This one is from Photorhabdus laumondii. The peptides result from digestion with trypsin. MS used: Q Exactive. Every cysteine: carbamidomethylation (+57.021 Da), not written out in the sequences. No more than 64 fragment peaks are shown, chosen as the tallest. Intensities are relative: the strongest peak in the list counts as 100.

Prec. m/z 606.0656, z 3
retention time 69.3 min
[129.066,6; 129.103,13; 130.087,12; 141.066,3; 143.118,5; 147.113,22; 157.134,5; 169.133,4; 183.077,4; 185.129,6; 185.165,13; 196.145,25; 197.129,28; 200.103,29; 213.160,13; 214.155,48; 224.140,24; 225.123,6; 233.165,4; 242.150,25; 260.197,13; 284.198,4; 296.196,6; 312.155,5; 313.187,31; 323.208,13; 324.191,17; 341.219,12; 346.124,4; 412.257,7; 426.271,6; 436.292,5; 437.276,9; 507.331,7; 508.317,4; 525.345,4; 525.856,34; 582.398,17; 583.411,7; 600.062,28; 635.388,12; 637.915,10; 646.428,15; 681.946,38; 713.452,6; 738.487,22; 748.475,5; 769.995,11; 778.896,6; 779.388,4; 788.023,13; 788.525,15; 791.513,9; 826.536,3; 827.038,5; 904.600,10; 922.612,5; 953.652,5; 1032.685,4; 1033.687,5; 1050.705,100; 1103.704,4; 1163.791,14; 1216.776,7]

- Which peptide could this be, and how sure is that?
  QLVLAQLPTIRPLLLK, probability 99%

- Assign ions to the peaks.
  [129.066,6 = unknown; 129.103,13 = y1-H2O; 130.087,12 = y1-NH3; 141.066,3 = unknown; 143.118,5 = unknown; 147.113,22 = y1; 157.134,5 = LA-CO internal; 169.133,4 = unknown; 183.077,4 = unknown; 185.129,6 = LA internal; 185.165,13 = LV-CO internal; 196.145,25 = unknown; 197.129,28 = unknown; 200.103,29 = AQ internal; 213.160,13 = LV internal; 214.155,48 = a2; 224.140,24 = b2-H2O; 225.123,6 = b2-NH3; 233.165,4 = unknown; 242.150,25 = b2; 260.197,13 = y2; 284.198,4 = VLA internal; 296.196,6 = unknown; 312.155,5 = unknown; 313.187,31 = LAQ internal; 323.208,13 = b3-H2O; 324.191,17 = b3-NH3; 341.219,12 = b3; 346.124,4 = unknown; 412.257,7 = VLAQ internal; 426.271,6 = LAQL internal; 436.292,5 = b4-H2O; 437.276,9 = b4-NH3; 507.331,7 = b5-H2O; 508.317,4 = b5-NH3; 525.345,4 = b5; 525.856,34 = y9(2+); 582.398,17 = y10(2+); 583.411,7 = unknown; 600.062,28 = precursor-H2O(3+); 635.388,12 = b6-H2O; 637.915,10 = y11-NH3(2+); 646.428,15 = y11(2+); 681.946,38 = y12(2+); 713.452,6 = b13-H2O(2+); 738.487,22 = y13(2+); 748.475,5 = b7-H2O; 769.995,11 = b14-H2O(2+); 778.896,6 = unknown; 779.388,4 = unknown; 788.023,13 = y14(2+); 788.525,15 = y14(2+) isotope; 791.513,9 = unknown; 826.536,3 = b15-H2O(2+); 827.038,5 = b15-H2O(2+) isotope; 904.600,10 = unknown; 922.612,5 = unknown; 953.652,5 = y8; 1032.685,4 = y9-H2O; 1033.687,5 = y9-NH3; 1050.705,100 = y9; 1103.704,4 = unknown; 1163.791,14 = y10; 1216.776,7 = unknown]